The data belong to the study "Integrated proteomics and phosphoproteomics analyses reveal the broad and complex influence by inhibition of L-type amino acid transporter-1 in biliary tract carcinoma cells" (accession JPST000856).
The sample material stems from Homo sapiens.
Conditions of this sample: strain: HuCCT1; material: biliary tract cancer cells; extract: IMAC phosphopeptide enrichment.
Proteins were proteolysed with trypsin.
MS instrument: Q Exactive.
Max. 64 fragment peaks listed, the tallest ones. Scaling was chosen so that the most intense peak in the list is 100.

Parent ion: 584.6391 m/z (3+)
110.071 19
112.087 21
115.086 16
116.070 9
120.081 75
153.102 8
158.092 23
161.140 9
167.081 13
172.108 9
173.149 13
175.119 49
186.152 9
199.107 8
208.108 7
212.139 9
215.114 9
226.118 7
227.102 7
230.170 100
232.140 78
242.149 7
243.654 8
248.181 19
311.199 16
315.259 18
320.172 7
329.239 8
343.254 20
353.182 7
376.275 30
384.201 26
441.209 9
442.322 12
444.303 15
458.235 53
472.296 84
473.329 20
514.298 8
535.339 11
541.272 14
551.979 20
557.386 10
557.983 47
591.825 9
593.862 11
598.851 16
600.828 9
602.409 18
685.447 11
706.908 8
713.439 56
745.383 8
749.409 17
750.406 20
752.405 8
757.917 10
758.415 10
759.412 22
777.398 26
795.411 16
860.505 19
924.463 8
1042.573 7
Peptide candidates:
  (+229.16)-LELQFPRT(+79.97)PEGR (99%)
Molecular formula: C72[13C]4H124N20[15N]O24P; Theoretical neutral mass: 1750.8970 Da; Precursor mass error: -0.9 ppm; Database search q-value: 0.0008; Order not shown by the fragments: L3-Q4, P6-T8, P9-E10
What each peak is: 112.087 = imm R-NH3; 120.081 = imm F; 158.092 = y1-NH3+; 175.119 = y1+; 199.107 = PE-CO internal; 215.114 = y2-NH3+; 227.102 = PE internal; 230.170 = whole tag; 232.140 = y2+; 242.149 = LQ internal; 315.259 = a1+; 343.254 = b1+; 441.209 = y4-NH3+; 444.303 = a2+; 458.235 = y4+; 472.296 = b2+; 541.272 = y5-H3PO4+; 551.979 = prec-H3PO4+++; 557.386 = a3+; 591.825 = y10-H3PO4++; 598.851 = b8-H3PO4++; 685.447 = a4+; 713.439 = b4+; 860.505 = b5+